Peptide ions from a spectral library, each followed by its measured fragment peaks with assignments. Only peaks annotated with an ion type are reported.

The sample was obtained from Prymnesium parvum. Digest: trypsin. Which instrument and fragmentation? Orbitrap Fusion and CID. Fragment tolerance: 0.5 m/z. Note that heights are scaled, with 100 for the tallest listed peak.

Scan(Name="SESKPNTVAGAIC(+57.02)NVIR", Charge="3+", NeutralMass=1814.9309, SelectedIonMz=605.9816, mz_values=[175.16,217.08,288.24,387.20,387.72,422.21,432.26,483.33,487.28,501.36,502.32,521.70,578.29,661.34,744.40,774.49,821.83,843.49,914.46,973.58,1042.58], intensity_values=[14,14,58,15,16,20,32,14,26,42,16,37,52,100,20,49,41,29,16,27,18], ion=["y_1","b_2","y_2","y_3","y_6++","b_8++","b_4","y_4-H2O","y_9++","y_4","y_4 iso1","b_11++","b_12++","y_5","b_7","y_6","b_16++","b_8","b_9","y_9","b_11"])
Reliability: 99%